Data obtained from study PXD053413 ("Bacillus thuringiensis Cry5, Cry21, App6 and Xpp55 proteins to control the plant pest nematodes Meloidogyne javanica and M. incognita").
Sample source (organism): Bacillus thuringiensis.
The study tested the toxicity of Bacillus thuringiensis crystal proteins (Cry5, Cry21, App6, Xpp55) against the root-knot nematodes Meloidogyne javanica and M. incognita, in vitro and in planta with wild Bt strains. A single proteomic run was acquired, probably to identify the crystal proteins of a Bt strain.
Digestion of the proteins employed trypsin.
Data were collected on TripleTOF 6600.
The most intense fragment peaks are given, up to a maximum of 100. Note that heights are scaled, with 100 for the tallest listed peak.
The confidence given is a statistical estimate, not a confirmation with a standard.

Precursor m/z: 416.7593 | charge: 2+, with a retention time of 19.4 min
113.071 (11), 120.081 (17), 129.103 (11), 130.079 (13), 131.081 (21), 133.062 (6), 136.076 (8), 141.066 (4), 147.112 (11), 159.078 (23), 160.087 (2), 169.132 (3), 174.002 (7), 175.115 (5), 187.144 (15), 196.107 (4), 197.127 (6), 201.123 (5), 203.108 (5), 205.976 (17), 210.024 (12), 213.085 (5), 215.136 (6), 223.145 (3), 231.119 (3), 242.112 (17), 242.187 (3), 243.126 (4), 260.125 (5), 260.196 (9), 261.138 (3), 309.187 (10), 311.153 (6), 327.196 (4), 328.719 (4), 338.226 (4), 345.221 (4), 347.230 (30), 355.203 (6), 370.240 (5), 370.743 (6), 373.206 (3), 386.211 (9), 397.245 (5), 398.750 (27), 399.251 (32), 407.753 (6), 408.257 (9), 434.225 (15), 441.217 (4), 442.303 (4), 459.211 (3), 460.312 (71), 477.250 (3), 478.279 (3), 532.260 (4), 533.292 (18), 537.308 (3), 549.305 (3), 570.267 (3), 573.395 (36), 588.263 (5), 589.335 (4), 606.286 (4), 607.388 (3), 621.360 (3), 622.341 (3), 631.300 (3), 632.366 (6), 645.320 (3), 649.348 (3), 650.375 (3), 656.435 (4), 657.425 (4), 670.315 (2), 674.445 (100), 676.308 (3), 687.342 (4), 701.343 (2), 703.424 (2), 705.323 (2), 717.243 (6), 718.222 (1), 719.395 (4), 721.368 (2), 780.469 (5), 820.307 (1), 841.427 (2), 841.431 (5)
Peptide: GTTILSLK, 0.50; or GTTLLSLK, 0.50
I/L variants: identical fragment masses.
Neutral mass: 831.504 Da
Matched peaks under the best match:
- 129.103: y1-H2O+
- 131.081: a2+
- 141.066: b2-H2O+
- 147.112: y1+
- 159.078: b2+
- 201.123: internal LS
- 242.112: b3-H2O+
- 242.187: y2-H2O+
- 260.125: b3+
- 260.196: y2+
- 328.719: y6-H2O++
- 347.230: y3+
- 355.203: b4-H2O+
- 373.206: b4+
- 407.753: precursor-H2O++
- 442.303: y4-H2O+
- 460.312: y4+
- 573.395: y5+
- 656.435: y6-H2O+
- 657.425: y6-NH3+
- 674.445: y6+